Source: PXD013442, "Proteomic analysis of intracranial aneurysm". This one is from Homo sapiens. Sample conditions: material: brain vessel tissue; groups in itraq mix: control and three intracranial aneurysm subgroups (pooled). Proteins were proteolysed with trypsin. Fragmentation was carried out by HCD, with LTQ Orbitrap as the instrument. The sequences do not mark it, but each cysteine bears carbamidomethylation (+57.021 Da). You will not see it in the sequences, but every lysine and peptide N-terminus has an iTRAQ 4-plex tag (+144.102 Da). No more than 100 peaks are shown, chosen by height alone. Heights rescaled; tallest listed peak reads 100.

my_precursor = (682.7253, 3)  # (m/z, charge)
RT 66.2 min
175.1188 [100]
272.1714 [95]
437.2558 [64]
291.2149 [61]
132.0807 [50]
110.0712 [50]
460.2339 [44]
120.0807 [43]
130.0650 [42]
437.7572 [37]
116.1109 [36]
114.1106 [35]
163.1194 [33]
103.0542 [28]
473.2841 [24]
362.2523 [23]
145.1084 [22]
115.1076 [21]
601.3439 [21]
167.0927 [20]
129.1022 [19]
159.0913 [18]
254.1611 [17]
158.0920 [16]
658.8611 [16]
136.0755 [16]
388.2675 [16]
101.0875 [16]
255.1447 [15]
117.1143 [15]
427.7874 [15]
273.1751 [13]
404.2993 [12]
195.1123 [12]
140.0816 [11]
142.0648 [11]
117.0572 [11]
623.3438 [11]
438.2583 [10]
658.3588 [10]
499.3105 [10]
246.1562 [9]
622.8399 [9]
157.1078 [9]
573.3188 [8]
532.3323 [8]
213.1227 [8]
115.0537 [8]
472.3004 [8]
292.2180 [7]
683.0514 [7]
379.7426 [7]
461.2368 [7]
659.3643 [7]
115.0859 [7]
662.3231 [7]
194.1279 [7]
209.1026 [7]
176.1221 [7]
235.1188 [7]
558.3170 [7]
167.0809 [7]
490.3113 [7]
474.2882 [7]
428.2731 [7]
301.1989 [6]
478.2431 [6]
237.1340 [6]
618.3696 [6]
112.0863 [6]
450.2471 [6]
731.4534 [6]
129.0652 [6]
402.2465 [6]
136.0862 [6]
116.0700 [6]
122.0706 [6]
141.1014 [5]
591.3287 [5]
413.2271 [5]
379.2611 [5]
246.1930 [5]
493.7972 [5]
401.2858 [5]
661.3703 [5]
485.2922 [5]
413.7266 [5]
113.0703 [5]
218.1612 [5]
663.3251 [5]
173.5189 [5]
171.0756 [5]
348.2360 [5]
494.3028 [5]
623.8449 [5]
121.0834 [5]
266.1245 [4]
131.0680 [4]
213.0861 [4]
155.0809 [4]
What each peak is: 291.21 y1 +K, 362.25 y2 +A, 490.31 y3 +Q, 618.37 y4 +Q, 731.45 y5 +L, 379.74 b4++, 437.26 b5++ +D, 493.80 b6++ +L, 558.32 b7++ +E, 622.84 b8++ +E, 658.36 b9++ +A, 472.30 y3-H2O, 473.28 y3-NH3, 601.34 y4-NH3, 145.11 whole tag, 114.11 reporter, 115.11 reporter, 116.11 reporter, 117.11 reporter, 292.22 y1 M+1, 437.76 b5++ M+1, 438.26 b5++ M+2, 474.29 y3-NH3 M+1, 494.30 b6++ M+1, 623.34 b8++ M+1, 623.84 b8++ M+2, 658.86 b9++ M+1, 659.36 b9++ M+2
Interpretation: NKLNDLEEALQQAK [0.99]
Molecular formula: C80[13C]9H152N23[15N]3O28
Calculated monoisotopic mass: 2045.1482 Da
Mass error: +2.8 ppm
Bonds covered: 10 of 13
Order not fixed by the main ion series: N1-N4